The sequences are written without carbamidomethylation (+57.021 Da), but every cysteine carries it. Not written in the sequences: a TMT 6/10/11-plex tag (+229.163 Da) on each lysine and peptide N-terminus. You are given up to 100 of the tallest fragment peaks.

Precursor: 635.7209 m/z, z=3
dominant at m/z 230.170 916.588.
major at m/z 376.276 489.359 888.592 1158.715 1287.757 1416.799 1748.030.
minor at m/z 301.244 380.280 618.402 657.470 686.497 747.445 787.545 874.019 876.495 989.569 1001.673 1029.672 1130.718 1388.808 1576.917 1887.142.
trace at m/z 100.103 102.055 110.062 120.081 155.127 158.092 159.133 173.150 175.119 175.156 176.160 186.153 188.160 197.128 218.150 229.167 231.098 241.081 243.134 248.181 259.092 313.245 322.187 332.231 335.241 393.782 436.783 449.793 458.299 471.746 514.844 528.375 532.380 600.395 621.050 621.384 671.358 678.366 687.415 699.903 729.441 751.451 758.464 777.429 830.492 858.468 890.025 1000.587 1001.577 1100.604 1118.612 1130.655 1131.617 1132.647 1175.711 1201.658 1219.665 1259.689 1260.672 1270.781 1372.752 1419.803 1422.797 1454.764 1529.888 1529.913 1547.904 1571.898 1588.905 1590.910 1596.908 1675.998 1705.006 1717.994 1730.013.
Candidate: VKTEIEEELK
Confidence: very strong, 99%
Chemical formula: C77[13C]12H152N15[15N]3O26; Calculated mass: 1904.1439 Da; Mass error: -1.6 ppm; Cleavages seen: 9 of 9; Organism: Homo sapiens
Assignments: 102.055 [imm E] | 230.170 [intact tag] | 231.098 [internal TE] | 241.081 [internal EE-H2O] | 243.134 [internal EI] | 259.092 [internal EE] | 301.244 [a1] | 335.241 [b2-NH3++] | 376.276 [y1] | 449.793 [b4-H2O++] | 489.359 [y2] | 600.395 [y3-H2O] | 618.402 [y3] | 686.497 [b2] | 699.903 [b8-H2O++] | 729.441 [y4-H2O] | 747.445 [y4] | 787.545 [b3] | 876.495 [y5] | 888.592 [a4] | 916.588 [b4] | 989.569 [y6] | 1001.673 [a5] | 1029.672 [b5] | 1100.604 [y7-H2O] | 1118.612 [y7] | 1130.718 [a6] | 1158.715 [b6] | 1201.658 [y8-H2O] | 1219.665 [y8] | 1287.757 [b7] | 1388.808 [a8] | 1416.799 [b8] | 1529.888 [b9] | 1576.917 [y9]

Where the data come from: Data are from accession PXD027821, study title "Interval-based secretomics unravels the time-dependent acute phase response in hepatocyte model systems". Biological source: Homo sapiens. Recorded for this sample: material: secretome (cell culture supernatant). Digestion was done with trypsin. Instrument = Q Exactive.